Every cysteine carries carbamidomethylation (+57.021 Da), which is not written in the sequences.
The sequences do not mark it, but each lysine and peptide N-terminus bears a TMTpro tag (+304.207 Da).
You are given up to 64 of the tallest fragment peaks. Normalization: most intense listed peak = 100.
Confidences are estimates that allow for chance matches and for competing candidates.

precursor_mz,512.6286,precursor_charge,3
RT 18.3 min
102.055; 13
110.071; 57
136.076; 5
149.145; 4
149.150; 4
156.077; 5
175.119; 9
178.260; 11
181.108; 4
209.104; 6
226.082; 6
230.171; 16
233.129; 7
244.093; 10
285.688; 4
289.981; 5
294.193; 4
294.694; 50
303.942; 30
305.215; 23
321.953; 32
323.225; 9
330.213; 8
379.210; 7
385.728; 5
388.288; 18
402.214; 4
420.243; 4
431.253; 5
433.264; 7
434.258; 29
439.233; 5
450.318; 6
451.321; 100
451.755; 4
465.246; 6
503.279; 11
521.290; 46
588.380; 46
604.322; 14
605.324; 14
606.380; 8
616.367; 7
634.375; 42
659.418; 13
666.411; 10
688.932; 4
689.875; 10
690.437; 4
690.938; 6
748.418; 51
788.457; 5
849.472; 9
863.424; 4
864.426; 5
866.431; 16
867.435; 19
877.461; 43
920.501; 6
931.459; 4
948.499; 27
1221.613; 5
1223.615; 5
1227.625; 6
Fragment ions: 451.32 y1 +K, 588.38 y2 +H, 294.69 y2 2+, 659.42 y3 +A, 330.21 y3 2+, 788.46 y4 +E, 451.76 y5 2+ +N, 434.26 b1 +E, 521.29 b2 +S, 634.38 b3 +L, 748.42 b4 +N, 877.46 b5 +E, 948.50 b6 +A, 385.73 y4-H2O 2+, 503.28 b2-H2O, 616.37 b3-H2O, 606.38 a3, 920.50 a6, 181.11 int AH-CO, 209.10 int AH, 226.08 int NE-H2O, 244.09 int NE, 102.06 Imm-E, 110.07 Imm-H, 305.22 cleaved tag
ID: ESLNEAHK (very high)
PTMs: only the fixed ones; Chemical formula: C54[13C]14H112N14[15N]4O21; Error: +2.5 ppm; Source protein: Spectrin alpha chain, erythrocytic 1 (Spta1, P08032); Precursor neutral mass: 1534.864 Da

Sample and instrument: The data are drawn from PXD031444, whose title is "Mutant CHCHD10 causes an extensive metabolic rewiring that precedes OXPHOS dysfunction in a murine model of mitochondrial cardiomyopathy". The origin of the sample is Mus musculus. The sample: material: heart. Protein digestion was performed with trypsin. The instrument in this experiment was Orbitrap Fusion Lumos; ions were fragmented by HCD.